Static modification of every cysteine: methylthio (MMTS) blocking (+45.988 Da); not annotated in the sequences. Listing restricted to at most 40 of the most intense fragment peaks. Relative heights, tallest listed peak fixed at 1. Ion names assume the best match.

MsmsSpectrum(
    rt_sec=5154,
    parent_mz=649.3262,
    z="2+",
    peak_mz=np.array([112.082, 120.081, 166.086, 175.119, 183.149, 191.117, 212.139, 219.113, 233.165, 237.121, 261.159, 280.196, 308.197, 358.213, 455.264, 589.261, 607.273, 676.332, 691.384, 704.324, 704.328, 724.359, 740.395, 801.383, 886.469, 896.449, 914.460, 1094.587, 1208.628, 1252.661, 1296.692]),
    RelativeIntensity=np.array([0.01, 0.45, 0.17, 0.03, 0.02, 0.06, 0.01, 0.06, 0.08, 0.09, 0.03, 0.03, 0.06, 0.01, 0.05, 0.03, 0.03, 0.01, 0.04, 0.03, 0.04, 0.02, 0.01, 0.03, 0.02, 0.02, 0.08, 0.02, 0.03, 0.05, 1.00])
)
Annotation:
m/z 166.086: y1
m/z 237.121: y2
m/z 691.384: y6
m/z 261.159: b2
m/z 607.273: b6
m/z 704.324: b7
m/z 801.383: b8
m/z 914.460: b9
m/z 219.113: y2-18
m/z 589.261: b6-18
m/z 896.449: b9-18
m/z 233.165: a2
m/z 676.332: a7
m/z 886.469: a9
m/z 308.197: PPI internal
m/z 358.213: PIF internal
m/z 455.264: PPIF internal
m/z 120.081: imm(F)
Top candidate: FLGDSSPPIFAF
Confidence in the match: very strong
Molecular formula: C64H88N12O17 | Calculated monoisotopic mass: 1296.6390 Da | Share of listed intensity explained: 49% | Observed mass: 1296.638 Da | Order not shown by the fragments: F1-L2, G3-S6

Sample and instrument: The biological material was derived from Acipenser baerii. Peptides were generated by digestion with trypsin. MS instrument: Orbitrap Exploris 480.